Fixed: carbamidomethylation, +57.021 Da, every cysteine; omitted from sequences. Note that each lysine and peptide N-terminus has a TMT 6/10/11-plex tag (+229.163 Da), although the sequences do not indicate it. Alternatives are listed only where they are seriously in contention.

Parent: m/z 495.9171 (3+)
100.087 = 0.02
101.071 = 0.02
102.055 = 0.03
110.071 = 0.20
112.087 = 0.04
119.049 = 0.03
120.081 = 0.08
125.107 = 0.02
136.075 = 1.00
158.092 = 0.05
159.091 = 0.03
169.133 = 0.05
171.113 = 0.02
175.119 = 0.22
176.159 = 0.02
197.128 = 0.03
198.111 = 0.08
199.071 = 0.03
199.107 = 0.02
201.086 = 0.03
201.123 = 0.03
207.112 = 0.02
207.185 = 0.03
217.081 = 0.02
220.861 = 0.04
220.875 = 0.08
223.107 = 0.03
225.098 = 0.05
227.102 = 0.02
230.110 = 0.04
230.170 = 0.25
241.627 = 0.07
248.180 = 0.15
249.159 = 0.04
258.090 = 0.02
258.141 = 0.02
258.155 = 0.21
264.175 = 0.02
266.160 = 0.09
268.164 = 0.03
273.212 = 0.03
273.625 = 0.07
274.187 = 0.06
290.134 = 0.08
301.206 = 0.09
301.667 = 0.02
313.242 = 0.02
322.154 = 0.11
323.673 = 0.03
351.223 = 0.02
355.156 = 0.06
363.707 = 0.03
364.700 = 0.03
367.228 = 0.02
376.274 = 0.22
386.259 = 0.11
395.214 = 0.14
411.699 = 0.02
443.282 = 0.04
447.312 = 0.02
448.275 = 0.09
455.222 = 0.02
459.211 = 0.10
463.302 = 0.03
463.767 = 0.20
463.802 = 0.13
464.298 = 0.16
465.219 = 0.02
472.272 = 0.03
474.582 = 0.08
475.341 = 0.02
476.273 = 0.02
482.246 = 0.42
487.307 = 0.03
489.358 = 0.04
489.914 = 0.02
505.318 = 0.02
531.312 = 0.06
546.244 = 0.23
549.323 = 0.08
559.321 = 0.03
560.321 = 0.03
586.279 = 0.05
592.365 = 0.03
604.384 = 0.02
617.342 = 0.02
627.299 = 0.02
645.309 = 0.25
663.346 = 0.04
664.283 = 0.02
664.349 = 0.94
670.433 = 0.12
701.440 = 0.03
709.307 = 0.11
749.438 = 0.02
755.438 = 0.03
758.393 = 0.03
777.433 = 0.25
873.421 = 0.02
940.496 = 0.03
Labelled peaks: y1 +R at 175.119, y2 +M[+15.9949] at 322.154, y3 +H at 459.211, y3++ at 230.110, y4 +S at 546.244, y4++ at 273.625, y5 +Y at 709.307, y5++ at 355.156, y6++ +L at 411.699, b1 +A at 301.206, b2 +F at 448.275, b3 +T at 549.323, b4 +D at 664.349, b5 +L at 777.433, b6 +Y at 940.496, y1-NH3 at 158.092, y2-CH4SO at 258.155, y3-CH4SO at 395.214, y3-CH4SO++ at 198.111, y4-CH4SO at 482.246, y4-CH4SO++ at 241.627, y5-CH4SO at 645.309, y6-CH4SO at 758.393, y7-CH4SO at 873.421, b3-H2O at 531.312, a1 at 273.212, a5 at 749.438, prec-CH4SO+++ at 474.582, prec-H2O+++ at 489.914, int(TD-H2O) at 199.071, int(TD) at 217.081, int(SH) at 225.098, Imm-H at 110.071, Imm-R-NH3 at 112.087, Imm-F at 120.081, Imm-Y at 136.075, whole tag at 230.170
Shortlist:
1. AFTDLYSHM[+15.9949]R | 99%
Error: +0.7 ppm
Explained intensity: 67%
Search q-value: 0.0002
Organism: Oceanidesulfovibrio marinus
Measured neutral mass: 1484.729 Da
Residues whose order the peaks leave open: none

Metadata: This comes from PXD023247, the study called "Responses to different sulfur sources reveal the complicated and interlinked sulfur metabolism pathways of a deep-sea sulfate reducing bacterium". The sample was prepared from Oceanidesulfovibrio marinus. Sample details: run type: fraction series; strain: CS1; material: cells. The protein sample was treated with trypsin for digestion. The instrument was Q Exactive Plus, and the fragmentation method was HCD.